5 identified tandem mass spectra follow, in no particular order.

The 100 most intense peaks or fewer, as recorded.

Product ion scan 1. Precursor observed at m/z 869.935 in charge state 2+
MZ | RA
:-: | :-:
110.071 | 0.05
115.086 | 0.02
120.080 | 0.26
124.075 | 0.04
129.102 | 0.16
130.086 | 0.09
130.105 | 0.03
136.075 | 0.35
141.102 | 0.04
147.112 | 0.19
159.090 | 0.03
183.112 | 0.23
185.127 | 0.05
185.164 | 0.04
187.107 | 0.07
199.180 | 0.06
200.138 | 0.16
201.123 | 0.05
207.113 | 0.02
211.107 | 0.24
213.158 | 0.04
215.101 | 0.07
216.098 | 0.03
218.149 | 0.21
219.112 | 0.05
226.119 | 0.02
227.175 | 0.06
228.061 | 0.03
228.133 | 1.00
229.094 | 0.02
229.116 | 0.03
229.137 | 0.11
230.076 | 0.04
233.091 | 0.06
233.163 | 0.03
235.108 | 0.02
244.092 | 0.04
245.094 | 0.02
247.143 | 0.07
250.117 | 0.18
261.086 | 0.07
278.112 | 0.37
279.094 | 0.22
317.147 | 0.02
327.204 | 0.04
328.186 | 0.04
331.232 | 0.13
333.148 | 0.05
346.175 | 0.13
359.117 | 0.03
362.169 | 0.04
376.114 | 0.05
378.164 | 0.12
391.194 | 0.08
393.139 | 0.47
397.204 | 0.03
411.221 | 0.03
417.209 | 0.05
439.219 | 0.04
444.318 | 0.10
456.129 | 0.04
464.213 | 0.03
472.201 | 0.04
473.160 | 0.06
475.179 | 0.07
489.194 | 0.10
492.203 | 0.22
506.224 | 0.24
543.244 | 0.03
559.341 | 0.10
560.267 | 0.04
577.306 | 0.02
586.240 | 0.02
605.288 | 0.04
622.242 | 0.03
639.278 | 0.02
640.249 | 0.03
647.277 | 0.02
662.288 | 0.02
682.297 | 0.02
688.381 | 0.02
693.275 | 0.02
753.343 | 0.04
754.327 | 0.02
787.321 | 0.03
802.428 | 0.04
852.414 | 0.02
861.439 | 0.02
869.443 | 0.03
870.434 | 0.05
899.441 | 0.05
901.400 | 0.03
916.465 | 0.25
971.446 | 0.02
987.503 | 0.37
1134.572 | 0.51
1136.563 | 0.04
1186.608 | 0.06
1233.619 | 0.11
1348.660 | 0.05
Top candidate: INYDVFANNEDLLAK 99%
Modified residues: none
Formula: C78H119N19O26
Explained peaks: F immonium = 120.080, y1-H2O+ = 129.102, y1-NH3+ = 130.086, y1-H2O+ isotope = 130.105, Y immonium = 136.075, y1+ = 147.112, internal LA = 185.127, internal DV-CO = 187.107, internal LL-CO = 199.180, a2+ = 200.138, y2-NH3+ = 201.123, b2-NH3+ = 211.107, internal DV = 215.101, internal NE-CO = 216.098, y2+ = 218.149, internal FA = 219.112, internal LL = 227.175, b2+ = 228.133, internal NN = 229.094, internal DL = 229.116, b2+ isotope = 229.137, internal NE = 244.092, internal NE isotope = 245.094, internal VF = 247.143, internal NY-CO = 250.117, internal NY = 278.112, internal YD = 279.094, y3+ = 331.232, internal NED = 359.117, internal DVF = 362.169, internal YDV = 378.164, b3+ = 391.194, internal NYD = 393.139, y4+ = 444.318, internal NEDL = 472.201, internal NNED = 473.160, b4-NH3+ = 489.194, internal NYDV = 492.203, b4+ = 506.224, y5+ = 559.341, b5+ = 605.288, y6+ = 688.381, y7+ = 802.428, y8-NH3+ = 899.441, y8+ = 916.465, y9+ = 987.503, y10+ = 1134.572, y12+ = 1348.660

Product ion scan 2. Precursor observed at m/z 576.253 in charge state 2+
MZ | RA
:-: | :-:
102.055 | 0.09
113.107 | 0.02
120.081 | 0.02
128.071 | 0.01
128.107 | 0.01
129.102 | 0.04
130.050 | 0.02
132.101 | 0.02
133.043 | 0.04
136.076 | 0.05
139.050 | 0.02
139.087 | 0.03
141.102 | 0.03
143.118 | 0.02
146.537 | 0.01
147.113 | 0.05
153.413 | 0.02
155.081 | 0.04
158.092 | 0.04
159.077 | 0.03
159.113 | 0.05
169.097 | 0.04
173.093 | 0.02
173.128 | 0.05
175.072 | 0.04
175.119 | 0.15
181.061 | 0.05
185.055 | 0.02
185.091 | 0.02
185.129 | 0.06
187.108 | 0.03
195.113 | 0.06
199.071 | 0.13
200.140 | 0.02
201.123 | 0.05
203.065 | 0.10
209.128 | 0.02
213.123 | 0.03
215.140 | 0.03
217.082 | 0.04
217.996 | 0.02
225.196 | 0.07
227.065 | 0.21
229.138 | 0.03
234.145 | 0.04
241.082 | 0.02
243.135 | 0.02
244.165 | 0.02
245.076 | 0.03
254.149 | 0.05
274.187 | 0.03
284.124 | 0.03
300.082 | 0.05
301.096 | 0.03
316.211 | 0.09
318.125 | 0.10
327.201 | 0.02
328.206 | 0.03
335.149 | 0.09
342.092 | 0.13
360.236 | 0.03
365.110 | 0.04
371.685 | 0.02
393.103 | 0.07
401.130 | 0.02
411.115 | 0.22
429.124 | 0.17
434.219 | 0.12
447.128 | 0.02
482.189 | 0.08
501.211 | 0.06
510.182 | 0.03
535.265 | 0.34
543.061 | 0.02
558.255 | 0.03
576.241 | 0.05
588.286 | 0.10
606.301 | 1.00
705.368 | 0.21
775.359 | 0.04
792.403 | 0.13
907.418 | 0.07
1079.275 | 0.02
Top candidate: EDDSVATVC[Carbamidomethyl]R 99%
Modified residues: carbamidomethylation on C9
Formula: C44H74N14O20S
Explained peaks: a1+ = 102.055, C(cam) immonium = 133.043, internal AT-H2O = 155.081, y1-NH3+ = 158.092, internal SV-CO = 159.113, internal SV-H2O = 169.097, internal AT = 173.093, internal TV-CO = 173.128, internal DS-CO = 175.072, y1+ = 175.119, internal DS-H2O = 185.055, internal SV = 187.108, internal TV = 201.123, internal DS = 203.065, a2+ = 217.082, b2-H2O+ = 227.065, b2+ = 245.076, y2-NH3+ = 318.125, y2+ = 335.149, b3-H2O+ = 342.092, b4-H2O+ = 429.124, y3+ = 434.219, b4+ = 447.128, y4+ = 535.265, y5-H2O+ = 588.286, y5+ = 606.301, y6+ = 705.368, y7+ = 792.403, y8+ = 907.418

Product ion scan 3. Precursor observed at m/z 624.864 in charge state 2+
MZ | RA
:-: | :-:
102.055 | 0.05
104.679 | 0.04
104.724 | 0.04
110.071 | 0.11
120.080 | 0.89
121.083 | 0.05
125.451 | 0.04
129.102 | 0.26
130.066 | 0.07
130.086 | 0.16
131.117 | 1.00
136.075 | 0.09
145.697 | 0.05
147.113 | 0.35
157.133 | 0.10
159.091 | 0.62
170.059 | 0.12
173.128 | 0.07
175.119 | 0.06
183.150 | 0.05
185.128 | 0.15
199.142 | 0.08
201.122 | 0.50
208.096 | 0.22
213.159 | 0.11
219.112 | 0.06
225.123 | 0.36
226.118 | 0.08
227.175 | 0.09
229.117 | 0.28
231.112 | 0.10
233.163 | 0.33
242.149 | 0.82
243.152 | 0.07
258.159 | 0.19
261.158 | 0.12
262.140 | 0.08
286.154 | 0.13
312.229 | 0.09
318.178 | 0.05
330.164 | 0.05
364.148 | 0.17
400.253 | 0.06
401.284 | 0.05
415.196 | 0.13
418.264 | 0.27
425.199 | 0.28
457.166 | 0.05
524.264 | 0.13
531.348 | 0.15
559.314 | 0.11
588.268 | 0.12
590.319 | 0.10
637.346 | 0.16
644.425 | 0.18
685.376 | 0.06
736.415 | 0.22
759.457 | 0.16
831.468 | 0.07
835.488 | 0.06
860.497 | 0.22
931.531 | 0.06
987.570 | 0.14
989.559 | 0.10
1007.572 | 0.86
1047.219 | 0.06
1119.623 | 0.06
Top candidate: LQFTDLLGTIK 99%
Modified residues: none
Formula: C58H97N13O17
Explained peaks: F immonium = 120.080, F immonium isotope = 121.083, y1-H2O+ = 129.102, y1-NH3+ = 130.086, y1+ = 147.113, internal DL-CO = 201.122, b2-NH3+ = 225.123, internal LL = 227.175, internal DL = 229.117, b2+ = 242.149, b2+ isotope = 243.152, internal TDL = 330.164, internal FTD = 364.148, y4-H2O+ = 400.253, y4+ = 418.264, y5+ = 531.348, y10-H2O++ = 559.314, b5-NH3+ = 588.268, y6+ = 644.425, y7+ = 759.457, y8+ = 860.497, y9-H2O+ = 989.559, y9+ = 1007.572

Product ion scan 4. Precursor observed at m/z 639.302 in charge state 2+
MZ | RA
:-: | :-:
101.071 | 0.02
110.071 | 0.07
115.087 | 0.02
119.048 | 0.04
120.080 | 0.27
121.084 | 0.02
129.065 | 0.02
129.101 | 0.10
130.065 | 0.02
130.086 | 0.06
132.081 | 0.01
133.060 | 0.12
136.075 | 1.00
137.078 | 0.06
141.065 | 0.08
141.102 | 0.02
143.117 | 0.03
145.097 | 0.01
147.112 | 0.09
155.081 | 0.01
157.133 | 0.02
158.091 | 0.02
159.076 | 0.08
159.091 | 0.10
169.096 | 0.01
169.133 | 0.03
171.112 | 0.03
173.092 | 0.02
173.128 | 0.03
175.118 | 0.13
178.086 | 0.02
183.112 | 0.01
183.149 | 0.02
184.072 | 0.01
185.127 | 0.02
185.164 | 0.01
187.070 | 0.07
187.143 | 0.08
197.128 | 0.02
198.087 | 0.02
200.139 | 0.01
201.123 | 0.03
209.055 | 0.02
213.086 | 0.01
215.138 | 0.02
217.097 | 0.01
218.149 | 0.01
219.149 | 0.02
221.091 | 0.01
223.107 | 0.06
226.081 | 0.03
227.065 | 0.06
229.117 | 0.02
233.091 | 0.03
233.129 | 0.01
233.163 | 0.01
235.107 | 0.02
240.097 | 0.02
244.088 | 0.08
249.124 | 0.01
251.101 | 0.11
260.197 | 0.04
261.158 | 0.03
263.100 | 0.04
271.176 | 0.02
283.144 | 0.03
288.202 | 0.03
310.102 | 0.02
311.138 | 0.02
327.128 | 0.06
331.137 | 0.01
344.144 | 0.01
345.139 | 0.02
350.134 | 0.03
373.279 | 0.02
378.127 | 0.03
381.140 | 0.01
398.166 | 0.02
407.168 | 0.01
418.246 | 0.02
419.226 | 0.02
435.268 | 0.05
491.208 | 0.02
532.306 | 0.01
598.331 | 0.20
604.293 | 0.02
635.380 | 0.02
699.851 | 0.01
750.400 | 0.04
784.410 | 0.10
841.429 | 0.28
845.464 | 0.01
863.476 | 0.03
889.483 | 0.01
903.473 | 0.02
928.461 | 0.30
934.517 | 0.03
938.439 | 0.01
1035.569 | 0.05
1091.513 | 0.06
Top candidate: ADYSGWYFLR 99%
Modified residues: none
Formula: C62H80N14O16
Explained peaks: F immonium = 120.080, F immonium isotope = 121.084, Y immonium = 136.075, Y immonium isotope = 137.078, y1-NH3+ = 158.091, a2+ = 159.076, W immonium = 159.091, y1+ = 175.118, b2+ = 187.070, internal YS-CO = 223.107, internal YS-H2O = 233.091, internal FL-CO = 233.163, internal YS = 251.101, internal FL = 261.158, y2-NH3+ = 271.176, internal YF-CO = 283.144, y2+ = 288.202, internal YF = 311.138, internal SGW = 331.137, b3+ = 350.134, internal GWY = 407.168, y3-NH3+ = 418.246, y3+ = 435.268, y4+ = 598.331, y5+ = 784.410, y6+ = 841.429, y7+ = 928.461, y8+ = 1091.513

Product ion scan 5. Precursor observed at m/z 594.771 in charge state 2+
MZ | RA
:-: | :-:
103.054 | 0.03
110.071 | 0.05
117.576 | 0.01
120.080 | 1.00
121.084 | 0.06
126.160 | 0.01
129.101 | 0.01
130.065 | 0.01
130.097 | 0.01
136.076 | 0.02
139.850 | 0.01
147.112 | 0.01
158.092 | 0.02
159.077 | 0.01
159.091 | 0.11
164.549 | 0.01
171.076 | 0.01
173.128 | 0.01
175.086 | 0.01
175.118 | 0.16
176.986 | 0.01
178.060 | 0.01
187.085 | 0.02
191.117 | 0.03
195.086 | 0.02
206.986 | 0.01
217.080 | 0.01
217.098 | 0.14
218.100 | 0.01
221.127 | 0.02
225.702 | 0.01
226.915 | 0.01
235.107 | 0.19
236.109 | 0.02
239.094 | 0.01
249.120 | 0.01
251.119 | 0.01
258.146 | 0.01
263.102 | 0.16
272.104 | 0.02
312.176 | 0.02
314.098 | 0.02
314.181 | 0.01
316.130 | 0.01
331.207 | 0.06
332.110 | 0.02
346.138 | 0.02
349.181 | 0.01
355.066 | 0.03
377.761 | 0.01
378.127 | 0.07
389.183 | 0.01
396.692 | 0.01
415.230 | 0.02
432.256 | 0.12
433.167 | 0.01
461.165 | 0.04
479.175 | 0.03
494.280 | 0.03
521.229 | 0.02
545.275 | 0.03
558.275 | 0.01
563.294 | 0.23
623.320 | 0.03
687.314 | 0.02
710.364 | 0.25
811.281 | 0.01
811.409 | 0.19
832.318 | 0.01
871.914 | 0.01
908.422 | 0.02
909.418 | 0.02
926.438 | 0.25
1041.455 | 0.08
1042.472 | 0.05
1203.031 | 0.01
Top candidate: FDDTFMTGVR 99%
Modified residues: none
Formula: C52H77N13O17S
Explained peaks: F immonium = 120.080, F immonium isotope = 121.084, y1-NH3+ = 158.092, internal TG = 159.077, y1+ = 175.118, internal DT = 217.080, internal TF-CO = 221.127, a2+ = 235.107, a2+ isotope = 236.109, internal TF = 249.120, b2+ = 263.102, internal DDT-H2O = 314.098, y3-NH3+ = 314.181, y3+ = 331.207, internal DDT = 332.110, b3+ = 378.127, internal MTGV = 389.183, y4-NH3+ = 415.230, y4+ = 432.256, b4-H2O+ = 461.165, b4+ = 479.175, y5+ = 563.294, y6+ = 710.364, y7+ = 811.409, y8-H2O+ = 908.422, y8-NH3+ = 909.418, y8+ = 926.438, y9+ = 1041.455

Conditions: enzyme=trypsin. Instrument for these spectra: Q Exactive. These are deconvoluted peaks, so an ion of higher charge, the precursor included, can appear at its 1+ m/z.